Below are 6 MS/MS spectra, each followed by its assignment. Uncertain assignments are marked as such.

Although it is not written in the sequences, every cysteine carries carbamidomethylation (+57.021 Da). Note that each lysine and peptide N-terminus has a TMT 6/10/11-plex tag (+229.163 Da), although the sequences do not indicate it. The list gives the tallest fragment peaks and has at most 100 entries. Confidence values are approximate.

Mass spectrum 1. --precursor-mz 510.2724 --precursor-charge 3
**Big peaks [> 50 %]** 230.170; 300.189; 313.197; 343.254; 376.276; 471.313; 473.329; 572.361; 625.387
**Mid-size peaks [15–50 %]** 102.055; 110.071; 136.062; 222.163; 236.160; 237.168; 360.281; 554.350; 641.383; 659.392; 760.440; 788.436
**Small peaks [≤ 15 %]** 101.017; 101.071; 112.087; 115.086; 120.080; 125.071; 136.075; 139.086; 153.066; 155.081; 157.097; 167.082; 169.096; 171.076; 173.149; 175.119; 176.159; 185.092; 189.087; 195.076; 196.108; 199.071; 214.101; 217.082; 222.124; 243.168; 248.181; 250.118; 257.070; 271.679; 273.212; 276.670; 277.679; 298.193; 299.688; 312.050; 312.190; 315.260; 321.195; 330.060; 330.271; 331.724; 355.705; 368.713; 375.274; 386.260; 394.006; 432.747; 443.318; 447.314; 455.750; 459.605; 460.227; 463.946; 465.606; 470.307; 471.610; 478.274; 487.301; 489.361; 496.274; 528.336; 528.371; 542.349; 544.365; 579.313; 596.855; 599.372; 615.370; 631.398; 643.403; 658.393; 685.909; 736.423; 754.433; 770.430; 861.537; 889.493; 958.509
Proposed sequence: IQTSETS[Phospho]PK [very high]
PTMs: phosphorylation on S7; Share of listed intensity explained: 53%; Precursor neutral mass: 1527.795 Da
Assigned peaks:
* 376.276 = y1
* 473.329 = y2
* 237.168 = y2(2+)
* 343.254 = b1
* 471.313 = b2
* 572.361 = b3
* 659.392 = b4
* 788.436 = b5
* 542.349 = y3-98
* 271.679 = y3-98(2+)
* 643.403 = y4-98
* 554.350 = b3-18
* 641.383 = b4-18
* 770.430 = b5-18
* 958.509 = b7-98
* 315.260 = a1
* 443.318 = a2
* 544.365 = a3
* 631.398 = a4
* 760.440 = a5
* 171.076 = internal TS-18
* 189.087 = internal TS
* 199.071 = internal SE-18
* 217.082 = internal SE
* 101.071 = Q immonium
* 102.055 = E immonium
* 230.170 = tag ion

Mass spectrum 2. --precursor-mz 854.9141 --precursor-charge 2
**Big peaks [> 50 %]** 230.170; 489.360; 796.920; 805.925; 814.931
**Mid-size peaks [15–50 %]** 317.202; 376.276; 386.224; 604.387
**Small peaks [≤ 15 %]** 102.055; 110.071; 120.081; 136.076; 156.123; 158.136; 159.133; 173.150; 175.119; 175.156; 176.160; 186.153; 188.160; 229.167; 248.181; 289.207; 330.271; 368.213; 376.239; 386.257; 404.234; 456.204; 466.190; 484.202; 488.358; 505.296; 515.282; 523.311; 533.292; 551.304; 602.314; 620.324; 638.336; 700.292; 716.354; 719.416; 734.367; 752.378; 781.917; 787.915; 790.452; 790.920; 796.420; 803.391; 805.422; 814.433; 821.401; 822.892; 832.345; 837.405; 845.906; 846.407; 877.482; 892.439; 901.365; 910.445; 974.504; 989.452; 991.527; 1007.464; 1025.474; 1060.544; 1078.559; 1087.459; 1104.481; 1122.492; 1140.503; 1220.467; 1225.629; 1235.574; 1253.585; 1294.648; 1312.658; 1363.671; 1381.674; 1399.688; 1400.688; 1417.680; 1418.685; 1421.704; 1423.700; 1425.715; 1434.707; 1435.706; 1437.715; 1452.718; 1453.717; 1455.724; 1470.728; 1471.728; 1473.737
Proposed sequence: SS[Phospho]FSNSADDIK [very high]
PTMs: phosphorylation on S2; Share of listed intensity explained: 55%; Precursor neutral mass: 1707.814 Da
Assigned peaks:
* 376.276 = y1
* 489.360 = y2
* 604.387 = y3
* 719.416 = y4
* 790.452 = y5
* 877.482 = y6
* 991.527 = y7
* 1078.559 = y8
* 1225.629 = y9
* 317.202 = b1
* 484.202 = b2
* 832.345 = b5
* 1220.467 = b9
* 974.504 = y7-17
* 1060.544 = y8-18
* 1294.648 = y10-98
* 386.224 = b2-98
* 466.190 = b2-18
* 533.292 = b3-98
* 620.324 = b4-98
* 700.292 = b4-18
* 734.367 = b5-98
* 821.401 = b6-98
* 901.365 = b6-18
* 892.439 = b7-98
* 1007.464 = b8-98
* 1122.492 = b9-98
* 1235.574 = b10-98
* 289.207 = a1
* 456.204 = a2
* 805.925 = precursor-98(2+)
* 845.906 = precursor-18(2+)
* 846.407 = precursor-17(2+)
* 120.081 = F immonium
* 230.170 = tag ion

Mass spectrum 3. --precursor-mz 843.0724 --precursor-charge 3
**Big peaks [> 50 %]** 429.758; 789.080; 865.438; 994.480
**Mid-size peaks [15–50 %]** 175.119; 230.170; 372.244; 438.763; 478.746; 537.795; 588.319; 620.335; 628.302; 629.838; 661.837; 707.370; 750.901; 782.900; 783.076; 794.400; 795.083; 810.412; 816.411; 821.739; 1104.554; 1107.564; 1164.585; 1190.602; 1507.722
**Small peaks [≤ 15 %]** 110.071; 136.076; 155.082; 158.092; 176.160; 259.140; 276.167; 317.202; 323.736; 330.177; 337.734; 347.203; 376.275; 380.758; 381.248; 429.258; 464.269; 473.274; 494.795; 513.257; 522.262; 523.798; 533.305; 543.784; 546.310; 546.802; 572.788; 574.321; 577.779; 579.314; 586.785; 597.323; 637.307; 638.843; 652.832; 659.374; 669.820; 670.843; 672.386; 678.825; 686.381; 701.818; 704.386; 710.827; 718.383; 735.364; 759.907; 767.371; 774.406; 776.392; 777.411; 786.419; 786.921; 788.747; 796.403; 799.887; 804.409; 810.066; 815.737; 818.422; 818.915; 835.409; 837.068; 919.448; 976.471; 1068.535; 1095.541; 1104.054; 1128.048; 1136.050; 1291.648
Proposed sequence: SKS[Phospho]DSETM[Oxidation]IEASSSSVATR [high]
PTMs: phosphorylation on S3 and oxidation on M8; Share of listed intensity explained: 56%; Precursor neutral mass: 2526.195 Da
Assigned peaks:
* 175.119 = y1
* 276.167 = y2
* 347.203 = y3
* 533.305 = y5
* 620.335 = y6
* 707.370 = y7
* 794.400 = y8
* 865.438 = y9
* 994.480 = y10
* 1107.564 = y11
* 317.202 = b1
* 337.734 = b2(2+)
* 478.746 = b4(2+)
* 522.262 = b5(2+)
* 586.785 = b6(2+)
* 637.307 = b7(2+)
* 710.827 = b8(2+)
* 767.371 = b9(2+)
* 158.092 = y1-17
* 259.140 = y2-17
* 330.177 = y3-17
* 776.392 = y8-18
* 976.471 = y10-18
* 1190.602 = y12-64
* 1291.648 = y13-64
* 669.820 = y13-17(2+)
* 1507.722 = y15-64
* 372.244 = b3-98(2+)
* 429.758 = b4-98(2+)
* 473.274 = b5-98(2+)
* 513.257 = b5-18(2+)
* 537.795 = b6-98(2+)
* 577.779 = b6-18(2+)
* 588.319 = b7-98(2+)
* 628.302 = b7-18(2+)
* 661.837 = b8-98(2+)
* 701.818 = b8-18(2+)
* 718.383 = b9-98(2+)
* 782.900 = b10-98(2+)
* 818.422 = b11-98(2+)
* 810.412 = precursor-98(3+)
* 821.739 = precursor-64(3+)
* 837.068 = precursor-18(3+)
* 230.170 = tag ion

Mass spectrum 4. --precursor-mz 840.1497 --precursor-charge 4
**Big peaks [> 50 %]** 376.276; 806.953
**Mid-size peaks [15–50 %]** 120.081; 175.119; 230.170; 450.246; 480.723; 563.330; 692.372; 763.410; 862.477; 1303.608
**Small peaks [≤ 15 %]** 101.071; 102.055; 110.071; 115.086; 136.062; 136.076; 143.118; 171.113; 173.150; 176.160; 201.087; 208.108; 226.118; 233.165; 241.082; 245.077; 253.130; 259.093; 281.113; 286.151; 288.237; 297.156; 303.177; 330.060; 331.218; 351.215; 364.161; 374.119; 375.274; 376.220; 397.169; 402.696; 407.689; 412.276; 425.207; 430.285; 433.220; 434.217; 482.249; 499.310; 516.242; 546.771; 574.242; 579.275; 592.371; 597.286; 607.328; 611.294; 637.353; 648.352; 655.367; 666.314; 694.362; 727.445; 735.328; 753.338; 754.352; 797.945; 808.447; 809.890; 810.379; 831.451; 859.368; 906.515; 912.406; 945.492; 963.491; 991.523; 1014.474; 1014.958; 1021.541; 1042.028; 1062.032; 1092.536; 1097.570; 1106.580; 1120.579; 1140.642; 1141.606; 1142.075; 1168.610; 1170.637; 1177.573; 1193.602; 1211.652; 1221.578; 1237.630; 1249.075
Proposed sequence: S[Phospho]LSSS[Phospho]PQAQPPRPAELSDEEVAELFQR [very low] or SLS[Phospho]SS[Phospho]PQAQPPRPAELSDEEVAELFQR [very low] or SLS[Phospho]S[Phospho]SPQAQPPRPAELSDEEVAELFQR [very low] or S[Phospho]LSS[Phospho]SPQAQPPRPAELSDEEVAELFQR [very low]
Precursor neutral mass: 3356.570 Da
Assigned peaks for the first candidate:
* 175.119 = y1
* 303.177 = y2
* 450.246 = y3
* 563.330 = y4
* 692.372 = y5
* 763.410 = y6
* 862.477 = y7
* 991.523 = y8
* 1042.028 = y18(2+)
* 397.169 = b1
* 597.286 = b3
* 286.151 = y2-17
* 433.220 = y3-17
* 809.890 = y14-17(2+)
* 412.276 = b2-98
* 499.310 = b3-98
* 579.275 = b3-18
* 753.338 = b5-98
* 297.156 = internal PQA
* 351.215 = internal PPR
* 374.119 = internal DEE
* 648.352 = internal PPRPAE
* 101.071 = Q immonium
* 102.055 = E immonium
* 120.081 = F immonium
* 230.170 = tag ion

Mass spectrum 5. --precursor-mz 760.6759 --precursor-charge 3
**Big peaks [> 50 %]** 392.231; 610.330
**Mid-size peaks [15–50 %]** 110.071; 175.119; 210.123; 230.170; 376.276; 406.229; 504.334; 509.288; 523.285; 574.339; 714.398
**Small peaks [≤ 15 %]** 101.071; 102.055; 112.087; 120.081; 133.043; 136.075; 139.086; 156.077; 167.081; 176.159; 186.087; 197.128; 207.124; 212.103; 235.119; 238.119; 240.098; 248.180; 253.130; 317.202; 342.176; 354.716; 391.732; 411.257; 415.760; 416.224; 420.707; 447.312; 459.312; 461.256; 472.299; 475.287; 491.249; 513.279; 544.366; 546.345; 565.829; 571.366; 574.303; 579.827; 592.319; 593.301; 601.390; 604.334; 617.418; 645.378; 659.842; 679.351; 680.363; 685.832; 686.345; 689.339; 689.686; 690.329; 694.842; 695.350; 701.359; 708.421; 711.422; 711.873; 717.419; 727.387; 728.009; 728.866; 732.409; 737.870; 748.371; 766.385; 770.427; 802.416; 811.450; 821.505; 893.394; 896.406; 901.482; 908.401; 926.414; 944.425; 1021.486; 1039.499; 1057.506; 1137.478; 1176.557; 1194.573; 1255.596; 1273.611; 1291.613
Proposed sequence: SSGLAS[Phospho]PPHLCSS[Phospho]PPGPSR [high] or SSGLAS[Phospho]PPHLCS[Phospho]SPPGPSR [very low]
PTMs: phosphorylation on S6 and phosphorylation on S13; Share of listed intensity explained: 40%; Precursor neutral mass: 2279.006 Da
Assigned peaks for the first candidate:
* 175.119 = y1
* 416.224 = y4
* 513.279 = y5
* 610.330 = y6
* 1137.478 = y10
* 317.202 = b1
* 461.256 = b3
* 574.339 = b4
* 645.378 = b5
* 342.176 = y3-17
* 592.319 = y6-18
* 593.301 = y6-17
* 679.351 = y7-98
* 766.385 = y8-98
* 926.414 = y9-98
* 1039.499 = y10-98
* 1176.557 = y11-98
* 1273.611 = y12-98
* 685.832 = y13-98(2+)
* 714.398 = b6-98
* 811.450 = b7-98
* 523.285 = b9-98(2+)
* 579.827 = b10-98(2+)
* 659.842 = b11-98(2+)
* 546.345 = a4
* 728.009 = precursor-98(3+)
* 110.071 = H immonium
* 112.087 = R-17 immonium
* 133.043 = C(cam) immonium
* 230.170 = tag ion

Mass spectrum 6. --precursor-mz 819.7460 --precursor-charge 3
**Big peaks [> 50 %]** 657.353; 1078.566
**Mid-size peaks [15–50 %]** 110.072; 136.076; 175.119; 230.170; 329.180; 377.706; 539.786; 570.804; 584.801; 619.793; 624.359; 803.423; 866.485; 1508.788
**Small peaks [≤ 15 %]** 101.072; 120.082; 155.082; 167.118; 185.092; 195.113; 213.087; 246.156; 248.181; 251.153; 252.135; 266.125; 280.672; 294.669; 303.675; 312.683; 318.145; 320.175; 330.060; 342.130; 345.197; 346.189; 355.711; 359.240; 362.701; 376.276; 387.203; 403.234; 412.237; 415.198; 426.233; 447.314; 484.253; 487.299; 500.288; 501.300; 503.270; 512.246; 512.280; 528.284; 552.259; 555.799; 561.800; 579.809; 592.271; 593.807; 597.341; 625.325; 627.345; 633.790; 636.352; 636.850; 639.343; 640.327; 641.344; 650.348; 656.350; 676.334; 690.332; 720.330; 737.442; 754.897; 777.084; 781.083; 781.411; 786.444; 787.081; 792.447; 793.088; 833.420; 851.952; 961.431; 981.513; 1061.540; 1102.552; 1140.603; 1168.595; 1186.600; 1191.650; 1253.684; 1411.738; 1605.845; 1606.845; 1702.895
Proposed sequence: DRSS[Phospho]PPPGYIPDELHQIAR [very high]
PTMs: phosphorylation on S4; Share of listed intensity explained: 72%; Precursor neutral mass: 2456.216 Da
Assigned peaks:
* 175.119 = y1
* 246.156 = y2
* 359.240 = y3
* 487.299 = y4
* 624.359 = y5
* 312.683 = y5(2+)
* 737.442 = y6
* 866.485 = y7
* 981.513 = y8
* 1078.566 = y9
* 539.786 = y9(2+)
* 1191.650 = y10
* 1411.738 = y12
* 1508.788 = y13
* 754.897 = y13(2+)
* 1605.845 = y14
* 803.423 = y14(2+)
* 1702.895 = y15
* 851.952 = y15(2+)
* 345.197 = b1
* 501.300 = b2
* 251.153 = b2(2+)
* 294.669 = b3(2+)
* 552.259 = b8(2+)
* 633.790 = b9(2+)
* 690.332 = b10(2+)
* 1061.540 = y9-17
* 657.353 = b4-98
* 329.180 = b4-98(2+)
* 377.706 = b5-98(2+)
* 426.233 = b6-98(2+)
* 503.270 = b8-98(2+)
* 1168.595 = b9-98
* 584.801 = b9-98(2+)
* 641.344 = b10-98(2+)
* 787.081 = precursor-98(3+)
* 155.082 = internal PG
* 167.118 = internal PP-28
* 185.092 = internal PD-28
* 195.113 = internal PP
* 213.087 = internal PD
* 252.135 = internal PPG
* 266.125 = internal HQ
* 318.145 = internal PGY
* 342.130 = internal PDE
* 415.198 = internal PPGY
* 528.284 = internal PPGYI
* 592.271 = internal PDELH
* 720.330 = internal PDELHQ
* 101.072 = Q immonium
* 110.072 = H immonium
* 136.076 = Y immonium
* 230.170 = tag ion
* 1606.845 = y14 isotope

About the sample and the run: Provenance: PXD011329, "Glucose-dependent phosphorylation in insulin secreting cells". The analysed material came from Rattus norvegicus. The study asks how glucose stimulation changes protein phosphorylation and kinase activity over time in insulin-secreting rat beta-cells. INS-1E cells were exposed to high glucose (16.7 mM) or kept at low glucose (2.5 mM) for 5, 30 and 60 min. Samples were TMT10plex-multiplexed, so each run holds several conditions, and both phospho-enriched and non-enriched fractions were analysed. The protease used was trypsin. MS used: LTQ Orbitrap Elite.